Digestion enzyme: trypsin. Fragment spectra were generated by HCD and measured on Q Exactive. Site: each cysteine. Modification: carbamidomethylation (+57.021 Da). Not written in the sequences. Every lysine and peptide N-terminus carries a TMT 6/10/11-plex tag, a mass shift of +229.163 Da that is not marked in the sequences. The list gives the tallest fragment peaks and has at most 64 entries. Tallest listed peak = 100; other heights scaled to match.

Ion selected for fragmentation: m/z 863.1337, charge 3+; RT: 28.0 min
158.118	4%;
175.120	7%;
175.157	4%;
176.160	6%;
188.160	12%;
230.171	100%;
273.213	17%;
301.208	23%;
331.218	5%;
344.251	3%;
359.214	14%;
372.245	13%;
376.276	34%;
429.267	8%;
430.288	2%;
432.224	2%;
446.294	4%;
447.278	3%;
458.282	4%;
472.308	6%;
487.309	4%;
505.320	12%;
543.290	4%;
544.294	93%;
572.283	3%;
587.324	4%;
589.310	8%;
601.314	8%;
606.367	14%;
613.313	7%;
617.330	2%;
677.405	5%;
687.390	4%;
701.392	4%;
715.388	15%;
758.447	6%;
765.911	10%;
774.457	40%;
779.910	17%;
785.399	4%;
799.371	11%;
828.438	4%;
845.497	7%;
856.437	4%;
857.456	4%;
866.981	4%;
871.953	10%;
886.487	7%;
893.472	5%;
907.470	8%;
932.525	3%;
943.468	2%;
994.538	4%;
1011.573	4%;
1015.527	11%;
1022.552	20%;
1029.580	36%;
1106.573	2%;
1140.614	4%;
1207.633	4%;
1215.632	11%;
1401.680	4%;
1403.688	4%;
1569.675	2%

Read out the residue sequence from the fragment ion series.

The 3+ precursor ion, m/z 863.1337, has neutral mass 2586.379 Da.

y series, read from the C-terminus, beginning at water plus a proton (19.018):
y1 376.276: +357.258 = K(+229.16)
y2 505.320: +129.044 = E
y3 606.367: +101.047 = T
y4 677.405: +71.038 = A
y5 774.457: +97.052 = P
y6 845.497: +71.040 = A
y7 932.525: +87.028 = S
y8 1029.580: +97.055 = P
Step from the final y ion to the whole peptide (MH+): 1557.81 = an unread stretch

We read the b series from the N-terminus, starting from a proton (1.007):
b1 301.208: +300.201 = A with the terminal +229.16
b2 372.245: +71.037 = A
b3 429.267: +57.022 = G
b4 544.294: +115.027 = D
b5 601.314: +57.020 = G
b7 785.399: +184.085 = a gap, perhaps P + S
b8 856.437: +71.038 = A
b9 943.468: +87.031 = S

The complement of y 1029.580 lies 615.35 from b 943.468: an unread stretch

Partial sequence: AAGDG{184.085}AS{615.35}PSAPATEK.

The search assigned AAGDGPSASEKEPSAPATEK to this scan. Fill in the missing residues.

184.085 = PS (calculated 184.085)
615.35 = EK(tmt)E (calculated 615.343)
Total: 2586.375 Da calculated, 2586.379 Da from the precursor.

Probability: 99%
Marked peaks: 376.28 [y_1 +K], 505.32 [y_2 +E], 606.37 [y_3 +T], 677.41 [y_4 +A], 774.46 [y_5 +P], 845.50 [y_6 +A], 932.53 [y_7 +S], 1029.58 [y_8 +P], 758.45 [y_10^2+ +KE], 1022.55 [y_16^2+], 301.21 [b_1 +A], 372.25 [b_2 +A], 429.27 [b_3 +G], 544.29 [b_4 +D], 601.31 [b_5 +G], 785.40 [b_7 +PS], 856.44 [b_8 +A], 943.47 [b_9 +S], 715.39 [b_11^2+ +EK], 779.91 [b_12^2+ +E], 828.44 [b_13^2+ +P], 871.95 [b_14^2+ +S], 907.47 [b_15^2+ +A], 487.31 [y_2-H2O], 1011.57 [y_8-H2O], 1140.61 [y_9-H2O], 273.21 [a_1], 344.25 [a_2], 857.46 [precursor-NH3^3+], 230.17 [cleaved tag]